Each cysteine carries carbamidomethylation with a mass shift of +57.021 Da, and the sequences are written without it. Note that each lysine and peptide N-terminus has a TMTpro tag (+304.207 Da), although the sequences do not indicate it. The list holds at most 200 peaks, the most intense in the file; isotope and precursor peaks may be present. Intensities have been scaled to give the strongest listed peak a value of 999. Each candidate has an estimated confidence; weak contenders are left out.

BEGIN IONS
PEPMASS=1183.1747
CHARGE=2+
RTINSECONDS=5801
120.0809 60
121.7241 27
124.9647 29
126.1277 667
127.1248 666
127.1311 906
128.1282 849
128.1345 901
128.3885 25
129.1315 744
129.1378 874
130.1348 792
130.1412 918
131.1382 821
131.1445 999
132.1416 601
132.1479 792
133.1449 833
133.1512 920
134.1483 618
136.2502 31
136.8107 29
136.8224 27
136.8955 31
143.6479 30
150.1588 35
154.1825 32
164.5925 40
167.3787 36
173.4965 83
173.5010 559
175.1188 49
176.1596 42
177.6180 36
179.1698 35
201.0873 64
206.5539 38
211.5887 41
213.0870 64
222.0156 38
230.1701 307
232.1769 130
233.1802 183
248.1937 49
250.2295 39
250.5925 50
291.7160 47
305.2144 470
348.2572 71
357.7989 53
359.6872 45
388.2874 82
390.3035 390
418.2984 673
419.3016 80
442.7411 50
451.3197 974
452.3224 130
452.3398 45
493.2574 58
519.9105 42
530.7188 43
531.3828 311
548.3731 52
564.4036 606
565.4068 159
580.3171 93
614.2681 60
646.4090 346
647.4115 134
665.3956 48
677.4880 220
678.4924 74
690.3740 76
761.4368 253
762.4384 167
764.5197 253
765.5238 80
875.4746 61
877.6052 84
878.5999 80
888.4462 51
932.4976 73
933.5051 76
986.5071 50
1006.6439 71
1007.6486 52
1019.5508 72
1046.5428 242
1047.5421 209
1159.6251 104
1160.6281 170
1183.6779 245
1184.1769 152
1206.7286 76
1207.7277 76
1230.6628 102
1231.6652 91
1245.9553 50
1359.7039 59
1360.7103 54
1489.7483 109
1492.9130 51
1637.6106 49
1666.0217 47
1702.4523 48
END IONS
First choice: LLDDNGNIAEELSILK - 0.99
PTMs: only the fixed ones | Monoisotopic mass: 2364.3397 Da | Cleavages seen: 15 of 15 | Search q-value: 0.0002 | Protein match: Selenoprotein F (Selenof, Q923V8) | Protein positions: 130-145 | Stretches of unproven order: none
Interpreted peaks: 126.1277 = reporter ion | 127.1248 = reporter ion | 127.1311 = reporter ion | 128.1282 = reporter ion | 128.1345 = reporter ion | 129.1315 = reporter ion | 129.1378 = reporter ion | 130.1348 = reporter ion | 130.1412 = reporter ion | 131.1382 = reporter ion | 131.1445 = reporter ion | 132.1416 = reporter ion | 132.1479 = reporter ion | 133.1449 = reporter ion | 133.1512 = reporter ion | 134.1483 = reporter ion | 201.0873 = internal AE | 305.2144 = tag ion | 390.3035 = a1 | 418.2984 = b1 | 419.3016 = b1 M+1 | 451.3197 = y1 | 452.3224 = y1 M+1 | 531.3828 = b2 | 564.4036 = y2 | 565.4068 = y2 M+1 | 646.4090 = b3 | 647.4115 = b3 M+1 | 677.4880 = y3 | 678.4924 = y3 M+1 | 761.4368 = b4 | 762.4384 = b4 M+1 | 764.5197 = y4 | 765.5238 = y4 M+1 | 875.4746 = b5 | 877.6052 = y5 | 932.4976 = b6 | 933.5051 = b6 M+1 | 1006.6439 = y6 | 1007.6486 = y6 M+1 | 1046.5428 = b7 | 1047.5421 = b7 M+1 | 1159.6251 = b8 | 1206.7286 = y8 | 1207.7277 = y8 M+1 | 1230.6628 = b9 | 1231.6652 = b9 M+1 | 1359.7039 = b10 | 1360.7103 = b10 M+1

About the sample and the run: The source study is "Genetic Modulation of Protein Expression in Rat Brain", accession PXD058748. The sample derives from Rattus norvegicus. Sample details: material: whole brain. Enzyme used for proteolysis: trypsin. These are HCD spectra acquired on Orbitrap Fusion.